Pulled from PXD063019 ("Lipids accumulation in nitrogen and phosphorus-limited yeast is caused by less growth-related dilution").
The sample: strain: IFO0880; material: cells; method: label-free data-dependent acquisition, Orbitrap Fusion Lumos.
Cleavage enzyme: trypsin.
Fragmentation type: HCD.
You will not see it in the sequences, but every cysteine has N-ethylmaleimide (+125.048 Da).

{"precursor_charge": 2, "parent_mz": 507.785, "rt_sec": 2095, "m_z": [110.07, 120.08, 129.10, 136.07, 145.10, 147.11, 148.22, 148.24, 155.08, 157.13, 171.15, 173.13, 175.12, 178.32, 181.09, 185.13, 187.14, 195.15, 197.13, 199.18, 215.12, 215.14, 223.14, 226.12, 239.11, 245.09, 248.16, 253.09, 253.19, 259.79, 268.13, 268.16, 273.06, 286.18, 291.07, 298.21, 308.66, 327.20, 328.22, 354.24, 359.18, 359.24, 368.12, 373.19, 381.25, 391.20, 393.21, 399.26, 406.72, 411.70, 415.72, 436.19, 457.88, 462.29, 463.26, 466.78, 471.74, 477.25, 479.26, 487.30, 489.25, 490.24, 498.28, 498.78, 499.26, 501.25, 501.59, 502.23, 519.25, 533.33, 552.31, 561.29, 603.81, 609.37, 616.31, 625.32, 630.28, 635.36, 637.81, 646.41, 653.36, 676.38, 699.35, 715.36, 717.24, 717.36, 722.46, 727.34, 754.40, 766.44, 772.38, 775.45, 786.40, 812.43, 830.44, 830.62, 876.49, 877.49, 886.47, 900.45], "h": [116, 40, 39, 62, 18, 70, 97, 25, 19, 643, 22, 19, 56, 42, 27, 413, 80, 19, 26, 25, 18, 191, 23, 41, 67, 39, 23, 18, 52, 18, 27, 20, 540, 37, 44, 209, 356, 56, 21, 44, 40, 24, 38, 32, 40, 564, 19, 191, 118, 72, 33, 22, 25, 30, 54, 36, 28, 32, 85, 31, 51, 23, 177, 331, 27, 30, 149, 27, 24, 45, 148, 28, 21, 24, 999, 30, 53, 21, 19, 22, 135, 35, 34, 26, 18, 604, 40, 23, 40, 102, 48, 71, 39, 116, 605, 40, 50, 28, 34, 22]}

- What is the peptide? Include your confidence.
  ALLTPQPM[Oxidation]K (near certain, 99%)

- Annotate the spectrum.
  129.10 y1-H2O, 147.11 y1, 157.13 a2, 185.13 b2, 187.14 internal-LT-CO, 197.13 internal-LT-H2O, 215.14 internal-LT, 226.12 internal-PQ, 245.09 internal-PM[Oxidation], 298.21 b3, 308.66 y5^2+, 327.20 y3-CH4SO, 328.22 internal-LLT, 359.18 y6^2+, 373.19 y3-H2O, 381.25 b4-H2O, 391.20 y3, 399.26 b4, 406.72 y7-H2O^2+, 415.72 y7^2+, 463.26 y8-H2O^2+, 498.78 precursor-H2O^2+, 502.23 y4-NH3, 519.25 y4, 552.31 y5-CH4SO, 616.31 y5, 653.36 y6-CH4SO, 717.36 y6, 766.44 y7-CH4SO, 812.43 y7-H2O, 830.44 y7

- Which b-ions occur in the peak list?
  b2, b3 and b4.

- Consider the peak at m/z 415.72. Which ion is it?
  m/z 415.72 is identified as y7^2+, representing the last 7 residues (LTPQPMK), charge 2+.

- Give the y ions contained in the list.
  y1, y3, y4, y5, y6 and y7.

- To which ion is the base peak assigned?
  That's y5 at m/z 616.31, in other words the last 5 residues (PQPMK), charge 1+.